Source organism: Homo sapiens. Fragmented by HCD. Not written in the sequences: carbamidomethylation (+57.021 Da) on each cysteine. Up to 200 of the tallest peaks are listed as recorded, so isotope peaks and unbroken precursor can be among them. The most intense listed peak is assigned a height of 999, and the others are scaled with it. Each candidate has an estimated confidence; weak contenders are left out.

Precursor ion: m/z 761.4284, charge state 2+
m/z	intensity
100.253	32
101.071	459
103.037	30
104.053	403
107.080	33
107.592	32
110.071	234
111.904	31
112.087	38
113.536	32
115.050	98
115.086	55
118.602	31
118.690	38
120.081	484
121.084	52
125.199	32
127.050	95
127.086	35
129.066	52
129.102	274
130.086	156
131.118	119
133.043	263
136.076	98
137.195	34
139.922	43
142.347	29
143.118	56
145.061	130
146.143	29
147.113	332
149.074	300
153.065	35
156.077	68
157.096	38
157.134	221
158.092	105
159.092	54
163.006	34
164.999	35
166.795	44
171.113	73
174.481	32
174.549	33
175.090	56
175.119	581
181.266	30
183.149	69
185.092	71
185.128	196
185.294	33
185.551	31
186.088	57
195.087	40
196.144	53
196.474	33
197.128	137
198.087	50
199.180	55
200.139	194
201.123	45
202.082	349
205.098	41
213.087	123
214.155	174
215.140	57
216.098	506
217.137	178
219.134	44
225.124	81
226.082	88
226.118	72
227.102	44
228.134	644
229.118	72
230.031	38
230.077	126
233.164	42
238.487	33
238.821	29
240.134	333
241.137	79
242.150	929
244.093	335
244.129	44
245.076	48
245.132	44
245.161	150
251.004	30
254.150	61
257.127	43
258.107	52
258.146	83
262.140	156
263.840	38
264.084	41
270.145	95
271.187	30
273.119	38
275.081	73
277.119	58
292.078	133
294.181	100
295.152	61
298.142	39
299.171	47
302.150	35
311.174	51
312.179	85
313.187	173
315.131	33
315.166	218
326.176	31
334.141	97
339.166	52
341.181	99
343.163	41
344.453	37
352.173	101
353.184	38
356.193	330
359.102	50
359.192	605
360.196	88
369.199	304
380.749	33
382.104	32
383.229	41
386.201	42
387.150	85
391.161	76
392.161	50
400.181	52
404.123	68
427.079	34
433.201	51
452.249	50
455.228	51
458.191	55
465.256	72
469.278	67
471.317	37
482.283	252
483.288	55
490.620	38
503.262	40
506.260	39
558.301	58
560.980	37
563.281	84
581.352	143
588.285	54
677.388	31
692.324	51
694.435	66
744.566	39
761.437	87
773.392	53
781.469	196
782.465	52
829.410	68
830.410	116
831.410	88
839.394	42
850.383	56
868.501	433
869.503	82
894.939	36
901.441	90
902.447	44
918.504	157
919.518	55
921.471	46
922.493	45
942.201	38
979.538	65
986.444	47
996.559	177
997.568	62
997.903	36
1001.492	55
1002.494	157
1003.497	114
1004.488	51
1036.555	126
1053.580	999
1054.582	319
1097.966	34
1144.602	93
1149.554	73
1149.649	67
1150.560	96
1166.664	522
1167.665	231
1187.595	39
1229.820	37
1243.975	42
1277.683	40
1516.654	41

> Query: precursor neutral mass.
Result 1520.842 Da; calc: (m/z − 1.00728) × 2.

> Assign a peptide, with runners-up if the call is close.
1) (+43.01)-ALQLGQSSLVLGHR | 99%

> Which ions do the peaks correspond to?
175.119 (y1); 312.179 (y2); 369.199 (y3); 482.283 (y4); 581.352 (y5); 694.435 (y6); 781.469 (y7); 868.501 (y8); 996.559 (y9); 1053.580 (y10); 1166.664 (y11); 115.050 (b1); 228.134 (b2); 356.193 (b3); 469.278 (b4); 158.092 (y1-NH3); 295.152 (y2-NH3); 352.173 (y3-NH3); 465.256 (y4-NH3); 979.538 (y9-NH3); 1036.555 (y10-NH3); 339.166 (b3-NH3); 452.249 (b4-NH3); 200.139 (a2); 273.119 (int(GQS)); 299.171 (int(QLG)); 386.201 (int(LGQS)); 101.071 (immonium Q); 110.071 (immonium H); 112.087 (immonium R-NH3); 483.288 (y4 13C); 869.503 (y8 13C); 997.568 (y9 13C); 1054.582 (y10 13C); 1167.665 (y11 13C)